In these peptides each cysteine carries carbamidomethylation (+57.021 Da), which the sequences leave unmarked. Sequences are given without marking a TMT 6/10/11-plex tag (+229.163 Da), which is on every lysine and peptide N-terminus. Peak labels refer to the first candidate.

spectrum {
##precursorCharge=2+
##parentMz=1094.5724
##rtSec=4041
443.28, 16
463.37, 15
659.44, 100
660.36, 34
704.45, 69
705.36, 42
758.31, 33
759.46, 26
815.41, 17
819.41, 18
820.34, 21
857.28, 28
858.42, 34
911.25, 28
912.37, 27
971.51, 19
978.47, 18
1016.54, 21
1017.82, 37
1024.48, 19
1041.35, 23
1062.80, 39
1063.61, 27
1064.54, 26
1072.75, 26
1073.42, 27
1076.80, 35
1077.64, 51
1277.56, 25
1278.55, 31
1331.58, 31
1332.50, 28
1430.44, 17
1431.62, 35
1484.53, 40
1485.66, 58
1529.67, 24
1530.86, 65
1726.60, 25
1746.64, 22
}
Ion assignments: 463.37 y2 +SK, 704.45 y5 +AGI, 819.41 y6 +D, 1331.58 y10, 1430.44 y11 +V, 1529.67 y12 +V, 443.28 b2 +NV, 659.44 b4 +TD, 758.31 b5 +V, 857.28 b6 +V, 971.51 b7 +N, 1072.75 b8 +T, 1484.53 b11 +CHD, 660.36 b4 isotope, 1332.50 y10 isotope
Interpretation: NVTDVVNTCHDAGISK
Confidence: almost certain
Close rivals: -
Chemical formula: C86[13C]8H156N24[15N]2O31S | Calculated mass: 2187.1360 Da | Precursor mass error: -2.6 ppm | Share of listed intensity explained: 39% | Backbone bonds with an ion: 9 of 15 | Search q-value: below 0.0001 | Organism: Mus musculus | Neutral mass: 2187.130 Da | Order not fixed by the main ion series: N1-V2, T3-D4, C9-H10, A12-I14, S15-K16

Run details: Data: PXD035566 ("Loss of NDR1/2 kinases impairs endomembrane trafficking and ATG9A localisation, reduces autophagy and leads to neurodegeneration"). Source organism: Mus musculus. The sample: strain: C57BL/6J background; material: hippocampus; time: postnatal day 20; extract: total proteome (phospho-enrichment flow-through), high-pH reversed-phase fraction; tmt mix: 5 control and 5 Ndr1/2 double knockout hippocampi; fraction: high-pH fraction 4. Protease used: trypsin. Mass spectrometer Orbitrap Eclipse, fragmentation CID. The fragment scans are low resolution (about ±0.5 m/z).